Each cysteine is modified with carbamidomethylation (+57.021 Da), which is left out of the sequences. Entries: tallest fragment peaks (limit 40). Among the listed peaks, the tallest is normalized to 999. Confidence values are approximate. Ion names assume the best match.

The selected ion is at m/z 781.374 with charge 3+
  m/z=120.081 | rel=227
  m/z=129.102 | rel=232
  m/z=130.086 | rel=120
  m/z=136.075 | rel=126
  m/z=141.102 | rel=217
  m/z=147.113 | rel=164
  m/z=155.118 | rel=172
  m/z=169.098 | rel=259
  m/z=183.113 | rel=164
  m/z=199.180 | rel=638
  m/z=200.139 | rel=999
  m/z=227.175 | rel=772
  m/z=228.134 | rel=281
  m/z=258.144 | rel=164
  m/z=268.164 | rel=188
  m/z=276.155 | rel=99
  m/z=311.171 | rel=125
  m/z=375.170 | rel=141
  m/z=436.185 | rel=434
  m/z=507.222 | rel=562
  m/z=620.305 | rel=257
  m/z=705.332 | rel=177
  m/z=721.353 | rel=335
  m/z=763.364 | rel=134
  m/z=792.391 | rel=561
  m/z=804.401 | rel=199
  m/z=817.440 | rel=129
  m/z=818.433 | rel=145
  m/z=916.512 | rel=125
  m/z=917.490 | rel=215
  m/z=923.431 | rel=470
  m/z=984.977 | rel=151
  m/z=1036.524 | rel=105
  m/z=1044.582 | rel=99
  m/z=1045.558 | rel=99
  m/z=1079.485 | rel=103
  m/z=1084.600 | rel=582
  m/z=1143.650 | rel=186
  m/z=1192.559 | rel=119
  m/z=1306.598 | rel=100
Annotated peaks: {"y1": 147.113, "y2": 276.155, "y3": 436.185, "y4": 507.222, "y5": 620.305, "y6": 721.353, "y7": 792.391, "y8": 923.431, "y9": 1036.524, "b2": 228.134, "b3": 375.170, "b6": 763.364, "b11": 1192.559, "b12": 1306.598, "y1-H2O": 129.102, "y1-NH3": 130.086, "y2-H2O": 258.144, "b3-CH4SO": 311.171, "a2": 200.139, "internal PA-CO": 141.102, "internal PA": 169.098, "imm F": 120.081}
Suggested sequence: NLM[Oxidation]MTRPAFGGNLMATIACEK
Probability: 0.90
Lower-ranked matches: NLMM[Oxidation]TRPAFGGNLMATIACEK (0.05)
The site of the modification is ambiguous.
Molecular formula: C98H164N28O30S4; Measured neutral mass: 2341.100 Da; Residues whose order the peaks leave open: N1-L2, M4-R6, P7-G11
Probable second peptide in the scan: LLLPNVHEQVIPAVNEATGVVK [z=3] - b2 227.175, y8 817.440, y9 916.512, b9 1044.582, y11 1084.600, b10 1143.650

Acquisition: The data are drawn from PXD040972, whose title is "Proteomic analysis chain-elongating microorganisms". The sample: organism: Clostridium kluyveri-dominated enrichment culture; material: cell pellet; medium: mineral medium. The digest was prepared with trypsin. How were the spectra acquired? On Q Exactive, using HCD.